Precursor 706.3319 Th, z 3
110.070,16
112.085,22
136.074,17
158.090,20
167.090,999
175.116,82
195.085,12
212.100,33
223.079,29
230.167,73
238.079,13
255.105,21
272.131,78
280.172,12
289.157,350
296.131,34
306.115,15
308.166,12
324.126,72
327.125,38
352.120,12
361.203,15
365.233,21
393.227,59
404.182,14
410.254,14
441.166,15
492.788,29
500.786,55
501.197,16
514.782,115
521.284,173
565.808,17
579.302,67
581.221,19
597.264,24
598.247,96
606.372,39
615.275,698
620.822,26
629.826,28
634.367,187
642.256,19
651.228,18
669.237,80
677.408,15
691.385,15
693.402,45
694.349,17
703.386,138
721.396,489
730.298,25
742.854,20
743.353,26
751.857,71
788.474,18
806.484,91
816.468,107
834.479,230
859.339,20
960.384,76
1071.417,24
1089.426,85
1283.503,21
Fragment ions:
- Imm-H, 110.07
- Imm-R-NH3, 112.09
- Imm-Y, 136.07
- y_1-NH3+, 158.09
- y_1+, 175.12
- int. PN, 212.10
- cleaved tag, 230.17
- y_2-NH3+, 272.13
- int. IH(+57.02)-CO, 280.17
- y_2+, 289.16
- int. H(+57.02)E-CO, 296.13
- int. H(+57.02)E-H2O, 306.12
- int. IH(+57.02), 308.17
- int. H(+57.02)E, 324.13
- int. DPN, 327.13
- a_1+, 365.23
- b_1+, 393.23
- y_3+, 404.18
- int. PNDN, 441.17
- y_4-NH3+, 501.20
- b_6++, 514.78
- b_2+, 521.28
- b_7++, 579.30
- y_5-H2O+, 597.26
- y_5-NH3+, 598.25
- a_3+, 606.37
- y_5+, 615.28
- b_8-H2O++, 620.82
- b_8++, 629.83
- b_3+, 634.37
- y_10++, 642.26
- a_4+, 693.40
- b_9++, 694.35
- b_4-H2O+, 703.39
- b_4+, 721.40
- y_6+, 730.30
- b_10-H2O++, 742.85
- b_10-H2O++ 13C, 743.35
- b_10++, 751.86
- a_5+, 806.48
- b_5-H2O+, 816.47
- b_5+, 834.48
- y_7+, 859.34
- y_8+, 960.38
- y_9-H2O+, 1071.42
- y_9+, 1089.43
- y_10+, 1283.50
Peptide call: (+229.16)-YQLSIH(+57.02)ETEDPNDNR [high, 90%]
Mods: a TMT 6/10/11-plex tag on the N-terminus and carbamidomethylation on H6
Molecular formula: C86[13C]4H138N25[15N]O33
Calculated monoisotopic mass: 2116.0024 Da
Intensity explained: 74%
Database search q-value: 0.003
Protein match: Sodium/potassium-transporting ATPase subunit alpha-3 (Atp1a3, Q6PIC6)
Taxon: Mus musculus

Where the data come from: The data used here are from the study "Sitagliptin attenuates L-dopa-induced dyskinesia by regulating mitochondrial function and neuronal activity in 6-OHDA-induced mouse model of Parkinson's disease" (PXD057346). The sample material stems from Mus musculus. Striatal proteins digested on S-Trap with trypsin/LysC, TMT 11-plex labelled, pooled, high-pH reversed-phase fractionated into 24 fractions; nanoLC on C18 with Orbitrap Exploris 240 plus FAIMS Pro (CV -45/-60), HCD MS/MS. Sample conditions: run type: fraction series; material: striatum; mixed conditions: vehicle + L-dopa and sitagliptin + L-dopa; fraction: fraction 01. Protein digestion was performed with trypsin. Run on Orbitrap Exploris 240, fragmented with HCD.